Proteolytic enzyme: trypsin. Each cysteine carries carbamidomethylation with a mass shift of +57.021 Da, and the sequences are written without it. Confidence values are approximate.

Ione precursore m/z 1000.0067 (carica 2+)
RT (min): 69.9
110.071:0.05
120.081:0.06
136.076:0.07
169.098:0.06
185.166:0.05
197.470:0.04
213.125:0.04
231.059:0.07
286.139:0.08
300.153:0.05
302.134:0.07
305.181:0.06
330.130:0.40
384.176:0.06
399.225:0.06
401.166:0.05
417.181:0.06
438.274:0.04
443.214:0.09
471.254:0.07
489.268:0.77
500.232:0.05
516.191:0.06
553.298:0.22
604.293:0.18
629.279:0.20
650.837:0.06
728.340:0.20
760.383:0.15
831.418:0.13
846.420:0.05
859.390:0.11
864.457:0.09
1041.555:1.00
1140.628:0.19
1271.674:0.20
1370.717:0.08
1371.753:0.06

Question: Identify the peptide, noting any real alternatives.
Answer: DDVIGEVMVPLAGVDPSTGK [confident]

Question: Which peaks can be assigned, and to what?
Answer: 231.059 [b(2)]; 286.139 [int. GEV]; 300.153 [int. IGE]; 302.134 [a(3)]; 305.181 [y(3)]; 330.130 [b(3)]; 399.225 [int. VIGE]; 401.166 [int. DPST]; 417.181 [int. GEVM]; 438.274 [int. PLAGV]; 443.214 [b(4)]; 471.254 [y(5)-H2O]; 489.268 [y(5)]; 500.232 [b(5)]; 553.298 [int. PLAGVD]; 604.293 [y(6)]; 629.279 [b(6)]; 728.340 [b(7)]; 760.383 [y(8)]; 831.418 [y(9)]; 859.390 [b(8)]; 1041.555 [y(11)]; 1140.628 [y(12)]; 1271.674 [y(13)]; 1370.717 [y(14)]

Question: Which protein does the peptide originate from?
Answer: Synaptotagmin-11 (Syt11, Q9R0N3, Mus musculus), residues 254 to 273; it is shared, with other genes numbering 1.

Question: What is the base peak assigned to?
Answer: Ion y(11) is the peak at m/z 1041.555: the last 11 residues (PLAGVDPSTGK), charge 1+.

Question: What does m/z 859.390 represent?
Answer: It is b(8) at m/z 859.390: the first 8 residues (DDVIGEVM), charge 1+.